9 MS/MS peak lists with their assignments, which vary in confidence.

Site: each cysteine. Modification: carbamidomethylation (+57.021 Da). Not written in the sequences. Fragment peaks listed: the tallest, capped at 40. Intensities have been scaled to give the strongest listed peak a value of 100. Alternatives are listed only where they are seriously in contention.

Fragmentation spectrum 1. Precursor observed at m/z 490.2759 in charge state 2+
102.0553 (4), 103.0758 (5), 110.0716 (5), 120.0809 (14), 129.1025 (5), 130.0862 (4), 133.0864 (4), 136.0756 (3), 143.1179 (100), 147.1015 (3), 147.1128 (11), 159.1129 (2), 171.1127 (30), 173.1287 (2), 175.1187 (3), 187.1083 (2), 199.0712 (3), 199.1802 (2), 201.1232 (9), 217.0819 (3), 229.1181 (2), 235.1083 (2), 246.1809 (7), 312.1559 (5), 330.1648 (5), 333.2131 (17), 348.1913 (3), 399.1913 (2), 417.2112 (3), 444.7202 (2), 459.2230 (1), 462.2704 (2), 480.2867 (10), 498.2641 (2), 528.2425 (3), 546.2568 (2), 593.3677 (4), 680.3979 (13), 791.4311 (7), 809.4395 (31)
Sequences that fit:
#1 K[Acetyl]ESIVFSK, probability 80%
#2 [Acetyl]-KESIVFSK, probability 15%
Observed mass: 978.537 Da
Assigned peaks (best match): 143.1179 (a1) | 809.4395 (y7) | 120.0809 (imm. F) | 680.3979 (y6) | 147.1128 (y1) | 480.2867 (y4) | 201.1232 (SI internal) | 791.4311 (y7-H2O) | 129.1025 (y1-H2O) | 312.1559 (ESI-H2O internal) | 330.1648 (ESI internal) | 102.0553 (imm. E) | 130.0862 (y1-NH3) | 593.3677 (y5) | 217.0819 (ES internal) | 199.0712 (ES-H2O internal) | 235.1083 (FS internal) | 173.1287 (SI-CO internal) | 462.2704 (y4-H2O)

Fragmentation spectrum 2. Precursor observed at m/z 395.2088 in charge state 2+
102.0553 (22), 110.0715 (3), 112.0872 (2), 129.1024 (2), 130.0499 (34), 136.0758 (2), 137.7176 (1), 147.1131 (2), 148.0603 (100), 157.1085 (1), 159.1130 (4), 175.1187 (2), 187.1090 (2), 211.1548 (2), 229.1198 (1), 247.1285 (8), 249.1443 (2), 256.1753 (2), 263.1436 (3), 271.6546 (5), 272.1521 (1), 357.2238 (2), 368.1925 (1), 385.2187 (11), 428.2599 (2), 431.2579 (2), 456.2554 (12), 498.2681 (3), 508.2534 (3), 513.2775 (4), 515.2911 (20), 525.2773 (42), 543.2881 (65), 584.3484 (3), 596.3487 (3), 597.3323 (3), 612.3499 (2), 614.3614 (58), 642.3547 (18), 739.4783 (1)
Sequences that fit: unidentified
Observed mass: 788.403 Da

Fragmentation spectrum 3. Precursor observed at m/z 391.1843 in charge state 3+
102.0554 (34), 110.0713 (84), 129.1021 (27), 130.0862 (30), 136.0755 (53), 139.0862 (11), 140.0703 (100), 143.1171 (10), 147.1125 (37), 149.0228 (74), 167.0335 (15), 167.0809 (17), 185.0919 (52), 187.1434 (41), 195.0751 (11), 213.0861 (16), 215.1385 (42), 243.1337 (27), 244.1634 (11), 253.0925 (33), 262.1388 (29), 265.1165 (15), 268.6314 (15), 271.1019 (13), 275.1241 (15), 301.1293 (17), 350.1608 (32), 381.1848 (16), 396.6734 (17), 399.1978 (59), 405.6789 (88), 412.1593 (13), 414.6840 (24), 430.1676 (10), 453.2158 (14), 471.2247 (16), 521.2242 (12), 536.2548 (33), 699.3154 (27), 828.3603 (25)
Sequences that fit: not identified
Observed mass: 1170.531 Da

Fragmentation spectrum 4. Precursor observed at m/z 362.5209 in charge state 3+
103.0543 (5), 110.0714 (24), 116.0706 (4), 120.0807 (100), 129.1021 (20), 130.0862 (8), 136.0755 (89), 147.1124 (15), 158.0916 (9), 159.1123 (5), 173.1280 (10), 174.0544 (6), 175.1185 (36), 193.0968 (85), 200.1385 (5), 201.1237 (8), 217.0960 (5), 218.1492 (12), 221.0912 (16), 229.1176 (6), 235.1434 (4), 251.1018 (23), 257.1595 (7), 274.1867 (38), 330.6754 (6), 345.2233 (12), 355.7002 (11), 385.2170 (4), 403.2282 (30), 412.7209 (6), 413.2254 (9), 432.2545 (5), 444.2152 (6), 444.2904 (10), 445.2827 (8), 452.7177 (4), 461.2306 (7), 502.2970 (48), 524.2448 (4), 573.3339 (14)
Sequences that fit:
#1 RCGHAVDIR selected as M+2, probability 99%
Observed mass: 1084.541 Da (M+2 peak)
Assigned peaks: 502.2970 (y4) | 175.1185 (y1) | 403.2282 (y3) | 110.0714 (imm. H) | 573.3339 (y5) | 355.7002 (y6++) | 158.0916 (y1-NH3) | 385.2170 (y3-H2O)

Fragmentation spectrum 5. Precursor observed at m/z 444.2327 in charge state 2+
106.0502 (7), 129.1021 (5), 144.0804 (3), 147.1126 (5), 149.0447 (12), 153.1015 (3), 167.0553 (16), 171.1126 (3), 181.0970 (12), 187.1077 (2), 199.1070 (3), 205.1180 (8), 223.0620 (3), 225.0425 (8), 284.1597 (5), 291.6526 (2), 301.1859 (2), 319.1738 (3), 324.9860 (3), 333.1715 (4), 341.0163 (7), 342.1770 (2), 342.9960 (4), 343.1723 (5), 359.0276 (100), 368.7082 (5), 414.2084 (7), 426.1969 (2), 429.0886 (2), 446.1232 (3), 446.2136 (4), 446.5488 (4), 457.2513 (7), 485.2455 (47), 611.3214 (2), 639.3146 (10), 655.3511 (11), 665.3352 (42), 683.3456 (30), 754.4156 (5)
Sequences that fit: unknown
Observed mass: 886.451 Da

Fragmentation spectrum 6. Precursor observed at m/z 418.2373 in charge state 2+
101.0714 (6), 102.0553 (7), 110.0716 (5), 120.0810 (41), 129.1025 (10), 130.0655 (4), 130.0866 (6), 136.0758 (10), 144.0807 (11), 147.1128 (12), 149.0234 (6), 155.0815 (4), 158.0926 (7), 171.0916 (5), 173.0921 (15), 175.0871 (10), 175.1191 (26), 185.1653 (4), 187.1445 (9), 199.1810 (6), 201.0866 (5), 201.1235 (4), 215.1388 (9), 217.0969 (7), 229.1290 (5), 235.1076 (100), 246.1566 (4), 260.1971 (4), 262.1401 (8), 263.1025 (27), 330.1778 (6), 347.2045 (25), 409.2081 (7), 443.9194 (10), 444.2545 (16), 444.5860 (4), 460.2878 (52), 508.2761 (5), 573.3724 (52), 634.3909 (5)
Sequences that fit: not identified
Observed mass: 834.460 Da

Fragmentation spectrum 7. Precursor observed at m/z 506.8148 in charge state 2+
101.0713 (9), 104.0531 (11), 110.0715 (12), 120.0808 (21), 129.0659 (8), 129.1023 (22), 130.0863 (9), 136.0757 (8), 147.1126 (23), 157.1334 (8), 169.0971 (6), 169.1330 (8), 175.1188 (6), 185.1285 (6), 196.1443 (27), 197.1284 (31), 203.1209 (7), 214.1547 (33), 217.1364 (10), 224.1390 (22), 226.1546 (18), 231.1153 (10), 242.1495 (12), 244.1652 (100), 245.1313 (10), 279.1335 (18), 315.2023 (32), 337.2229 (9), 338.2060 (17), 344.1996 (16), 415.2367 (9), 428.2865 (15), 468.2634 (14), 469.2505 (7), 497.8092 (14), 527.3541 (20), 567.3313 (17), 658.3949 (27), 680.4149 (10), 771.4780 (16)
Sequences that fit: no peptide assigned
Observed mass: 1011.615 Da

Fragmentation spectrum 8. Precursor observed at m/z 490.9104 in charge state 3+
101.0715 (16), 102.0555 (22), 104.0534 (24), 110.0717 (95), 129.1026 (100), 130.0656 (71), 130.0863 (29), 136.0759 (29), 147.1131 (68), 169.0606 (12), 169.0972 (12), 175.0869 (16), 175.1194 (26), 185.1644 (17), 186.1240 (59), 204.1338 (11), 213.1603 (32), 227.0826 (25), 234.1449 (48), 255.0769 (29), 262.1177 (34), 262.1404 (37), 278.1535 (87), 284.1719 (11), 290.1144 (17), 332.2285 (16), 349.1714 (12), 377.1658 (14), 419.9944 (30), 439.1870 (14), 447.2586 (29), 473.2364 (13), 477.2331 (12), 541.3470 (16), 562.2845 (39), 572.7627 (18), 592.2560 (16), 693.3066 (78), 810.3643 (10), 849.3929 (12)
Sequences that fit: unassigned
Observed mass: 1469.709 Da

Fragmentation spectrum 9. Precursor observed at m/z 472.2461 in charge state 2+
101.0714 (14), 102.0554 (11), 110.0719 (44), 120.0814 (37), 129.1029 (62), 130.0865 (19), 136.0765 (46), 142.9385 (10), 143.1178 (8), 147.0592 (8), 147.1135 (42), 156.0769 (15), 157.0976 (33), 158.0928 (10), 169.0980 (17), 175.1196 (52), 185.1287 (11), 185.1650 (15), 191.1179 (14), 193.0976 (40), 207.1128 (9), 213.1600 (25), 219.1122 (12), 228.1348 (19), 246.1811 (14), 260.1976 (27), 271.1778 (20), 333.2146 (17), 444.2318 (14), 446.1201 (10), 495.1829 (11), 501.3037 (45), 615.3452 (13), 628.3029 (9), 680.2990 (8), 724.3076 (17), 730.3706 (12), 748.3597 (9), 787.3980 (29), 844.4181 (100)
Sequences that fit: none found
Observed mass: 942.478 Da

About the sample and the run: The biological source of the sample is Oryza sativa. Measurements were performed with LTQ Orbitrap Velos as the instrument.